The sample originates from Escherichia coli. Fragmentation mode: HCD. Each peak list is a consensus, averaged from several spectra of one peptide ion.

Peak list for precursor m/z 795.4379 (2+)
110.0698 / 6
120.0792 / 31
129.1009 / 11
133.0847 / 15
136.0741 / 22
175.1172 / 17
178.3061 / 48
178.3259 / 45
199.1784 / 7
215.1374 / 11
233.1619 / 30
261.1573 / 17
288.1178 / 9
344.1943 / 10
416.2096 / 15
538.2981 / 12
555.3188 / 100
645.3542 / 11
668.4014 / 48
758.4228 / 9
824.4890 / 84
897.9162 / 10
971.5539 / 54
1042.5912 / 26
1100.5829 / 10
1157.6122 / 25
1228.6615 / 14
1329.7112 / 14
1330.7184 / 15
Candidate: FLTADAFGVLPPVSR
Certainty: 99%
Close rivals: none
Mods: none
Calculated monoisotopic mass: 1588.8613 Da
Intensity explained: 71%
Protein match: Phosphoenolpyruvate carboxykinase (ATP) (pckA, P22259)
Protein positions: 359-373
Order not shown by the fragments: F1-L2, G8-V9, P11-S14
Fragment annotation: {"imm. F": 120.0792, "y1+": 175.1172, "LT internal": 215.1374, "a2+": 233.1619, "b2+": 261.1573, "TAD internal": 288.1178, "b3-H2O+": 344.1943, "y5-NH3+": 538.2981, "y5+": 555.3188, "y6+": 668.4014, "y8+": 824.4890, "y9+": 971.5539, "y10+": 1042.5912, "y11+": 1157.6122, "y12+": 1228.6615, "y13+": 1329.7112, "y13+ isotope": 1330.7184}